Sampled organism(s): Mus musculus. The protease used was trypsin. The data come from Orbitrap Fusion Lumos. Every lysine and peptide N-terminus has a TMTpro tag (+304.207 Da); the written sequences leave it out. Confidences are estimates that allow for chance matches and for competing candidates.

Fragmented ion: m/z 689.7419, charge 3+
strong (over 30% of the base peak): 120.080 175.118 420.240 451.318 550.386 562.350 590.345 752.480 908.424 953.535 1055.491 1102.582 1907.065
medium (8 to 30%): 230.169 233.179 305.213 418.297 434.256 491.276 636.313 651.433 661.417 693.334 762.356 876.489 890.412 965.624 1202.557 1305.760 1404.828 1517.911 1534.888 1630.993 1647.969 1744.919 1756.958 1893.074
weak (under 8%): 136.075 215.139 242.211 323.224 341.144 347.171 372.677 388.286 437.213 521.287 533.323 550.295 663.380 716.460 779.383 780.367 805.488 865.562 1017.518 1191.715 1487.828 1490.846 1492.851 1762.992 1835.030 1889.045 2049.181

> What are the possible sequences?
DIKPENVLLFDR [near certain, 99%]

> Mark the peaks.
[(120.080, "imm F"), (175.118, "y1"), (305.213, "tag ion"), (341.144, "internal-PEN"), (420.240, "b1"), (437.213, "y3"), (533.323, "b2"), (550.295, "y4"), (663.380, "y5"), (876.489, "y7"), (965.624, "b3"), (1102.582, "y9"), (1191.715, "b5"), (1305.760, "b6"), (1404.828, "b7"), (1517.911, "b8"), (1534.888, "y10"), (1630.993, "b9"), (1647.969, "y11"), (1893.074, "b11")]

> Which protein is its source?
Serine/threonine-protein kinase SBK1 (Sbk1, Q8QZX0), residues 174 to 185.

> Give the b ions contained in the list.
b1, b2, b3, b5, b6, b7, b8, b9 and b11.

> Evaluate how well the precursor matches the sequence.
The mass error is +0.8 ppm, as the calculated m/z is 689.7413.